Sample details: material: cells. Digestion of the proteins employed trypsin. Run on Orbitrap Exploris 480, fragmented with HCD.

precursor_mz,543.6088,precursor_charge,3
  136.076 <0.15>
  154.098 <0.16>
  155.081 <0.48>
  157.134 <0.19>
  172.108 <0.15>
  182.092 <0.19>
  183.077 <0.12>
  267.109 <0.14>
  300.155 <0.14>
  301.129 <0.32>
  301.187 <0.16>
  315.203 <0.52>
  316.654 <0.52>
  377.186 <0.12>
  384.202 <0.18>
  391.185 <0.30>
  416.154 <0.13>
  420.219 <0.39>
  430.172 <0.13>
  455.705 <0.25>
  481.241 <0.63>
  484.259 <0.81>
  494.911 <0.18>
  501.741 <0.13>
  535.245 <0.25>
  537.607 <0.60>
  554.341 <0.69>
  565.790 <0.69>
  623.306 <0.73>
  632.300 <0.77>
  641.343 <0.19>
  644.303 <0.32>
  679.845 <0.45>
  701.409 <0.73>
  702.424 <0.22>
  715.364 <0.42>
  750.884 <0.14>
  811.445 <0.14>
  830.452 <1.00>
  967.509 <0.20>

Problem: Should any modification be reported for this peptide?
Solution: The answer is no.

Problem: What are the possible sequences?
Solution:
* QAALDYHEFPRPGK, probability 0.99

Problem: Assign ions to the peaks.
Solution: Imm-Y 136.076; internal PG 155.081; a2 172.108; b2-H2O 182.092; b2-NH3 183.077; internal HE 267.109; internal ALD 300.155; internal YH 301.129; y3 301.187; b7-H2O²⁺ 391.185; internal DYH 416.154; internal YHE 430.172; b8-H2O²⁺ 455.705; b5-H2O 481.241; y8²⁺ 484.259; p-H2O³⁺ 537.607; y5 554.341; y9²⁺ 565.790; y10²⁺ 623.306; b6-H2O 644.303; y11²⁺ 679.845; y6 701.409; y12²⁺ 715.364; y13²⁺ 750.884; y7 830.452; y8 967.509
Likely interfering peptide: FVHVSAIGADPDSASR, charge 3, m/z 543.61; its peaks: b3 384.202; y4 420.219; y5 535.245; y6 632.300; b6 641.343; b8 811.445